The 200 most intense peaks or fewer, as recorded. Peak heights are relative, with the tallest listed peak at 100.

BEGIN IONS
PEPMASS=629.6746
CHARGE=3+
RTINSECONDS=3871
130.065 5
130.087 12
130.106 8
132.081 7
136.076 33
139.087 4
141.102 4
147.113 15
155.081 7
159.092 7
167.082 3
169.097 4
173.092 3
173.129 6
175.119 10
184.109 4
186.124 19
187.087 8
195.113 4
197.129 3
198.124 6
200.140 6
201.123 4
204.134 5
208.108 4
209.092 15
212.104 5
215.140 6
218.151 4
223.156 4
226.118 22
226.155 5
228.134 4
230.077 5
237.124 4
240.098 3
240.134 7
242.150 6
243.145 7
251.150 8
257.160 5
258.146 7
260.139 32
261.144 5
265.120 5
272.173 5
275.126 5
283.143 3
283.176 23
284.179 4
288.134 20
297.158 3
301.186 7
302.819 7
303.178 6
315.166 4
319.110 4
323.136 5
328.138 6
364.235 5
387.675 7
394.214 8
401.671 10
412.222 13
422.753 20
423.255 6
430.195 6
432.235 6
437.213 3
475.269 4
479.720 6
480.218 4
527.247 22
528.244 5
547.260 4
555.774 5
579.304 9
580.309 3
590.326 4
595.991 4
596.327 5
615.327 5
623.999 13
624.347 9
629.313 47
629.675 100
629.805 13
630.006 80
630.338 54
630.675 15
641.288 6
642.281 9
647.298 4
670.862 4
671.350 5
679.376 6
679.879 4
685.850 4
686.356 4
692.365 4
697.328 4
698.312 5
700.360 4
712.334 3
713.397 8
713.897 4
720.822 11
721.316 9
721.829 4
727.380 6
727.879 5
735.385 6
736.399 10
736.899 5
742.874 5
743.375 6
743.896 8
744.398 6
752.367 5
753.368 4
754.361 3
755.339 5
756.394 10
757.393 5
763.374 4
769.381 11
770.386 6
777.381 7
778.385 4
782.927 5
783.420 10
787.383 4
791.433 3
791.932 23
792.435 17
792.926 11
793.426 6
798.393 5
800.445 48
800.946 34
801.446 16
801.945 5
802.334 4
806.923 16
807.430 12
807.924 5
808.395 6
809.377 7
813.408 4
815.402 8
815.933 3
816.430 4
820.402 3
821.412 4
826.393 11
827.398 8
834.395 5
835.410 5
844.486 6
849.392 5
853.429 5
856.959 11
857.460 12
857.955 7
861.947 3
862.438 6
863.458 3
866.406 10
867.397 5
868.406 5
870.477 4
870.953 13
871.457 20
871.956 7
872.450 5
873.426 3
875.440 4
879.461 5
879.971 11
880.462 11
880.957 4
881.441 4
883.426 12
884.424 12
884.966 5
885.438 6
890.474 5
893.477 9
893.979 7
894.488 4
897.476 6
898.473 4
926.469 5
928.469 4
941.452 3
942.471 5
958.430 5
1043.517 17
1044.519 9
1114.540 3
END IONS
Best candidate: TWLERELDALRTQQK
Confidence: 99%
Modified residues: none
Formula: C82H135N25O26
Error: +0.5 ppm
Taxon: Mus musculus
Neutral mass: 1886.002 Da
Stretches of unproven order: R5-E6, L7-D8, L10-R11, T12-Q13
Marked peaks:
| m/z | ion |
|---|---|
| 147.113 | y1 |
| 844.486 | y7 |
| 422.753 | y7^2 |
| 679.376 | y11^2 |
| 743.896 | y12^2 |
| 800.445 | y13^2 |
| 893.477 | y14^2 |
| 595.991 | y14^3 |
| 288.134 | b2 |
| 815.402 | b6 |
| 1043.517 | b8 |
| 1114.540 | b9 |
| 692.365 | b11^2 |
| 806.923 | b13^2 |
| 870.953 | b14^2 |
| 130.087 | y1-17 |
| 257.160 | y2-18 |
| 258.146 | y2-17 |
| 670.862 | y11-17^2 |
| 735.385 | y12-17^2 |
| 791.433 | y13-18^2 |
| 791.932 | y13-17^2 |
| 884.966 | y14-17^2 |
| 861.947 | b14-18^2 |
| 862.438 | b14-17^2 |
| 260.139 | a2 |
| 623.999 | parent-17^3 |
| 629.675 | parent^3 |
| 159.092 | W immonium |
| 261.144 | a2+i |
| 423.255 | y7^2+i |
| 596.327 | y14^3+i |
| 630.006 | parent^3+i |
| 630.338 | parent^3+2i |
| 630.675 | parent^3+3i |
| 679.879 | y11^2+i |
| 744.398 | y12^2+i |
| 792.435 | y13-17^2+i |
| 800.946 | y13^2+i |
| 801.446 | y13^2+2i |
| 801.945 | y13^2+3i |
| 807.430 | b13^2+i |
| 871.457 | b14^2+i |
| 871.956 | b14^2+2i |
| 872.450 | b14^2+3i |
| 893.979 | y14^2+i |
| 894.488 | y14^2+2i |
| 1044.519 | b8+i |

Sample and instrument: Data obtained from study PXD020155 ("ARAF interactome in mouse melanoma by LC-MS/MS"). The specimen is from Mus musculus. Experimental condition: strain: NRAS-mutated mouse melanoma cells; material: cultured melanoma cells; medium: HAM F-12 with 10% fetal bovine serum; extract: anti-ARAF immunoprecipitation, on-bead tryptic digest. Digestion enzyme: trypsin. These are HCD spectra acquired on Q Exactive HF-X.